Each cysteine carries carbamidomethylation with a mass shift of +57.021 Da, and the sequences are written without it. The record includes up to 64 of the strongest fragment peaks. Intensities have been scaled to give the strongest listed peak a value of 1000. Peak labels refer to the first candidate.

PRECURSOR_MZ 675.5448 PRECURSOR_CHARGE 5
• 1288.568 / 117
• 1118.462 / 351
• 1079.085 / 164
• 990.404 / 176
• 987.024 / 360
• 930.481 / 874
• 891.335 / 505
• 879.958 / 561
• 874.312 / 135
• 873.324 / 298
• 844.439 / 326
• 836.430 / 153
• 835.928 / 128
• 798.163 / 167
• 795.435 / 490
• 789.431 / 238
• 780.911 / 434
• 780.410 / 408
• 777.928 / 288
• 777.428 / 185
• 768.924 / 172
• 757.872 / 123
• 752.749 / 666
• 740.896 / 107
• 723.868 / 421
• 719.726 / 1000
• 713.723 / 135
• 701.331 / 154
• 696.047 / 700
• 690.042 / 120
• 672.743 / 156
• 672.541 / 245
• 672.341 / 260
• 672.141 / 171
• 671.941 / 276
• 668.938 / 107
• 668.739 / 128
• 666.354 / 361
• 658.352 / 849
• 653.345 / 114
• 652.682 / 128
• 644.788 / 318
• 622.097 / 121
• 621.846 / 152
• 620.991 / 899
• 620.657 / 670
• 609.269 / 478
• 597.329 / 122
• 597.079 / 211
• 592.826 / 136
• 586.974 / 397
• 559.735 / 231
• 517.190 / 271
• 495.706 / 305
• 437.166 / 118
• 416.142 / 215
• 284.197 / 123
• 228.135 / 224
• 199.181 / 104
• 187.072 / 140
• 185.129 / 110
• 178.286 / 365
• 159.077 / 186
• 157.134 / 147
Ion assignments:
internal AL-CO	157.13
a2	159.08
internal AL	185.13
b2	187.07
internal VQ	228.14
internal VAL	284.20
b4	416.14
b5	517.19
y15+++	586.97
y16+++	620.66
y16+++ isotope	620.99
y17+++	658.35
y11++	666.35
parent-H2O^5	671.94
parent-NH3^5	672.14
parent-NH3^5 isotope	672.34
parent-NH3^5 2nd isotope	672.54
parent-NH3^5 3rd isotope	672.74
y18+++	696.05
y19+++	719.73
y12++	723.87
y20+++	752.75
y13++	780.41
y13++ isotope	780.91
y21+++	795.44
y14-NH3++	835.93
y14-NH3++ isotope	836.43
y14++	844.44
b9-H2O	873.32
b9-NH3	874.31
y15++	879.96
b9	891.34
y16++	930.48
y17++	987.02
b10	990.40
y19++	1079.09
b11	1118.46
b13	1288.57
ID: DANDTGSTEVQVALLTAQIN(deam)HLQGHFAEHKK - favoured, 80%
Precursor neutral mass: 3372.688 Da

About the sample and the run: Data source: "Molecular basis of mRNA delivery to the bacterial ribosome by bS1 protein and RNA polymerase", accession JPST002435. Derived from Escherichia coli. Digestion was done with trypsin. Run on Orbitrap Fusion Lumos, fragmented with HCD.